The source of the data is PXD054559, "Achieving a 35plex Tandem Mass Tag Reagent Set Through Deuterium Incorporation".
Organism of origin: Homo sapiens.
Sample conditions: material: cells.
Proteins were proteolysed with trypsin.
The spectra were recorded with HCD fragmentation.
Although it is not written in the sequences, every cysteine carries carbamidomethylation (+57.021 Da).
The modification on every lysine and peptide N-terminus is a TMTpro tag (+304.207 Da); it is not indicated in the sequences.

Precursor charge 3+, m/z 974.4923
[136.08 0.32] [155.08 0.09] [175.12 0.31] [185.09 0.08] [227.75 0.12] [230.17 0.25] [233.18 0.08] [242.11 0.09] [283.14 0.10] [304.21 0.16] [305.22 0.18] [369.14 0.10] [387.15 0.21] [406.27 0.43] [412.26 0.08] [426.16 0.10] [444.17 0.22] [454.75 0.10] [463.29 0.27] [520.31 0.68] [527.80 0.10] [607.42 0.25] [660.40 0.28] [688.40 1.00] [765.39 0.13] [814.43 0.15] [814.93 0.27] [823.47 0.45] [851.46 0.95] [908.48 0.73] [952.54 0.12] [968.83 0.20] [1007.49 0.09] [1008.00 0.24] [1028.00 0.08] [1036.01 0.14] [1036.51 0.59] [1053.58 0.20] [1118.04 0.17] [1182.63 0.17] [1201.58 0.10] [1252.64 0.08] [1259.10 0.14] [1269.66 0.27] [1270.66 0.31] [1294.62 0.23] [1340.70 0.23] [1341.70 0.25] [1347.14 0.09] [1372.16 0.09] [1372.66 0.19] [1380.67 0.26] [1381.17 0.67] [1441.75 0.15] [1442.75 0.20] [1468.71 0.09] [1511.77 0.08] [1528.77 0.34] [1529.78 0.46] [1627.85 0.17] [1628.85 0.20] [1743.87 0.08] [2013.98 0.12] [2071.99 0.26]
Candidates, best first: {"TGGPAYGPSSDVSTASETESEKR": 0.99}
Modifications: only the fixed ones | Chemical formula: C110[13C]14H199N29[15N]4O47 | Theoretical neutral mass: 2920.4547 Da | Cleavages seen: 17 of 22 | Protein's organism: Homo sapiens | Neutral mass: 2920.455 Da | Order not fixed by the main ion series: P4-A5, P8-D11, S20-E21
Fragment ions:
y1	175.12
y2	607.42
y2^2	304.21
y4^2	412.26
y5	952.54
y6	1053.58
y7	1182.63
y8	1269.66
y9	1340.70
y10	1441.75
y11	1528.77
y12	1627.85
y12^2	814.43
y16	2013.98
y16^2	1007.49
y17^2	1036.01
y20^2	1201.58
b1	406.27
b2	463.29
b3	520.31
b5	688.40
b6	851.46
b7	908.48
b11	1294.62
y8-NH3	1252.64
y11-NH3	1511.77
a5	660.40
p-NH3^3	968.83
internal GP	155.08
internal PS	185.09
internal GPS	242.11
internal GGPA	283.14
internal PSSD	387.15
immonium Y	136.08
whole tag	305.22
y12^2 iso1	814.93
y8 iso1	1270.66
y9 iso1	1341.70
y10 iso1	1442.75
y11 iso1	1529.78
y12 iso1	1628.85